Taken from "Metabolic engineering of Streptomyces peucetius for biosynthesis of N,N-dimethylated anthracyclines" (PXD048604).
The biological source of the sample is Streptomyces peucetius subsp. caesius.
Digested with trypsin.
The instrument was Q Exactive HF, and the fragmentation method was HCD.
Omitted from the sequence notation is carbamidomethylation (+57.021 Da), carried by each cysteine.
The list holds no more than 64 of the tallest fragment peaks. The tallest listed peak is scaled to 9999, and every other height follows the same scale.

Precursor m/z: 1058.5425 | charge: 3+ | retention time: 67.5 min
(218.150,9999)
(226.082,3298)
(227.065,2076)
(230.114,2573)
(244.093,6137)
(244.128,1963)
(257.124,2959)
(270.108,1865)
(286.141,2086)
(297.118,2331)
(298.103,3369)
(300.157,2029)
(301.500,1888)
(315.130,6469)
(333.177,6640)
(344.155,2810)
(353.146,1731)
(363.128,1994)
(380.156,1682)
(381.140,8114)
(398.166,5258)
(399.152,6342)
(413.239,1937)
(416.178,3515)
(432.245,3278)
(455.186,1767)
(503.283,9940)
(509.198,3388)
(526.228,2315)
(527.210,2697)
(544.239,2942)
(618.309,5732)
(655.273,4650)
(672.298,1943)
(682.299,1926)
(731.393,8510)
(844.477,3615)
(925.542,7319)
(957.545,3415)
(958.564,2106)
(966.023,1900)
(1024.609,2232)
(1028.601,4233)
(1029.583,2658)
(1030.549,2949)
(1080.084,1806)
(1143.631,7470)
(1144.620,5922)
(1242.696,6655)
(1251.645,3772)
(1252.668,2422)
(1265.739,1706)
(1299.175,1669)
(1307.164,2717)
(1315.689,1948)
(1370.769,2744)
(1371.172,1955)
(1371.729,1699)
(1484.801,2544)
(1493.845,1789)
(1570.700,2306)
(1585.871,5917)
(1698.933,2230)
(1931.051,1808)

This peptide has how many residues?
Residue count: 29.

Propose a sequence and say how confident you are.
QDATQQSQQVETMITNKVDALILDAVDAK
Estimated confidence: almost certain, 99%
Also possible: none found

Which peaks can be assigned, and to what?
- y2, 218.150
- b2-H2O, 226.082
- b2-NH3, 227.065
- int TQ, 230.114
- b2, 244.093
- int QQ, 257.124
- int VDA, 286.141
- b3-H2O, 297.118
- b3-NH3, 298.103
- int DAL, 300.157
- b3, 315.130
- y3, 333.177
- int QQS, 344.155
- b4-H2O, 398.166
- b4-NH3, 399.152
- int DALI, 413.239
- b4, 416.178
- y4, 432.245
- y5, 503.283
- b5-H2O, 526.228
- b5-NH3, 527.210
- b5, 544.239
- y6, 618.309
- b6-NH3, 655.273
- b6, 672.298
- y7, 731.393
- y8, 844.477
- y18++, 966.023
- y10, 1028.601
- y19++, 1030.549
- y20++, 1080.084
- y11, 1143.631
- y12, 1242.696
- y24-NH3++, 1307.164
- y24++, 1315.689
- y15, 1585.871
- y18, 1931.051

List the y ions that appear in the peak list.
y2, y3, y4, y5, y6, y7, y8, y10, y11, y12, y15, y18, y19, y20 and y24.